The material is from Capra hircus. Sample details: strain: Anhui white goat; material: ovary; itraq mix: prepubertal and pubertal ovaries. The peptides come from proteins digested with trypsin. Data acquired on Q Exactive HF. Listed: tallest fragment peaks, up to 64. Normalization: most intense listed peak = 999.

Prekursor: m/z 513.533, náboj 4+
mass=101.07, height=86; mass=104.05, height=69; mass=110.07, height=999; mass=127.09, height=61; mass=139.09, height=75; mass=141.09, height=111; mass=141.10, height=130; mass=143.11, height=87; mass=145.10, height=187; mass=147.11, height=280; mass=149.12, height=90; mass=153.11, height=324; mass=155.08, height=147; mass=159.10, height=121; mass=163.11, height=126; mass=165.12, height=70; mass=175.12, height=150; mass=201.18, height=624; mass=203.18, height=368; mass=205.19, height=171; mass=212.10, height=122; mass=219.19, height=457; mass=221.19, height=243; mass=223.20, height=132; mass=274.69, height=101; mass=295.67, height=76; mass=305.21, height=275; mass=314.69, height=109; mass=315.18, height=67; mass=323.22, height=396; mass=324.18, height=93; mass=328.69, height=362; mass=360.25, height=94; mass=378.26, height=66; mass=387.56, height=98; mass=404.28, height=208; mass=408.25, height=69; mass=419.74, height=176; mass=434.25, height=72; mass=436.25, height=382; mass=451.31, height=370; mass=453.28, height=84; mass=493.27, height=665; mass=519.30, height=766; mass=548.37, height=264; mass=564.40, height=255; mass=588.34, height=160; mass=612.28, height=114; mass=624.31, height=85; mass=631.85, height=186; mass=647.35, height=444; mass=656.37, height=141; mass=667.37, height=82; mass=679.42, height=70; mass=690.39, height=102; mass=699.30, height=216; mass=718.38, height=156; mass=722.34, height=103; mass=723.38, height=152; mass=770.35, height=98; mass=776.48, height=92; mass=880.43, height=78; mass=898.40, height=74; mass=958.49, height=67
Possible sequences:
* (itraq8)-MGPGAASGGERPN(deam)LK(itraq8), probability 98%
Mods: an iTRAQ 8-plex tag on the N-terminus, deamidation on N13 and an iTRAQ 8-plex tag on K15
Formula: C73[13C]14H147N25[15N]2O27S
Calculated monoisotopic mass: 2050.1091 Da
Intensity explained: 28%
Bond coverage: 10 of 14
Neutral mass: 2050.103 Da
Order taken from the database: P3-G4, G8-R11
Labelled peaks: 493.27: b2, 647.35: b4, 436.25: b1, 451.31: y1, 305.21: cleaved tag, 564.40: y2, 631.85: y9++, 588.34: y8++, 718.38: b5, 212.10: internal GPG, 690.39: a5, 776.48: y4, 667.37: y10++, 679.42: y3, 104.05: M immonium, 408.25: a1